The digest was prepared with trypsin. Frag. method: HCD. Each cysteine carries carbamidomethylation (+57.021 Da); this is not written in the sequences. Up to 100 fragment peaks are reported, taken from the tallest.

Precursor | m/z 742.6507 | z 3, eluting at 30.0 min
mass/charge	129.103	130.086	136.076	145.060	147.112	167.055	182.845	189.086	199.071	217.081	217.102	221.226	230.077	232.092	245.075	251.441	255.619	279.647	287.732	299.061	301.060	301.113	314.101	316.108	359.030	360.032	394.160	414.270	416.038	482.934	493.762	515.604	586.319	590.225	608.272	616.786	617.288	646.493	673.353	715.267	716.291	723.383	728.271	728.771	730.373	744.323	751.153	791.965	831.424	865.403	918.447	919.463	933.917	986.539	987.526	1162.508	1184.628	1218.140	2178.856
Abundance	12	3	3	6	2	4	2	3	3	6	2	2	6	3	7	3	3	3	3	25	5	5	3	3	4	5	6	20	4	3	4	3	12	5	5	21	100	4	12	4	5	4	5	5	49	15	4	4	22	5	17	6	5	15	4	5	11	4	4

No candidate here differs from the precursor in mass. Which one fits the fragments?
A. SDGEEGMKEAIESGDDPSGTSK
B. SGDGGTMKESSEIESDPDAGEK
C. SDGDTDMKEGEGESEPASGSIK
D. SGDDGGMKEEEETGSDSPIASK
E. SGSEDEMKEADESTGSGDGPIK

Candidate E, SGSEDEMKEADESTGSGDGPIK. b and y ions matched in the spectrum: 1 for A, 2 for B, 1 for C, 2 for D and 12 for E.

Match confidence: secure
Assignments:
mz,ion
129.103,y1-H2O
130.086,y1-NH3
145.060,b2
147.112,y1
189.086,internal ST
199.071,internal SE-H2O
217.081,internal SE
230.077,internal GDG
232.092,b3
245.075,internal ED
414.270,y4
586.319,y6
590.225,b11++
608.272,y13-H2O++
617.288,y13++
673.353,y7
730.373,y8
831.424,y9
918.447,y10
1162.508,y12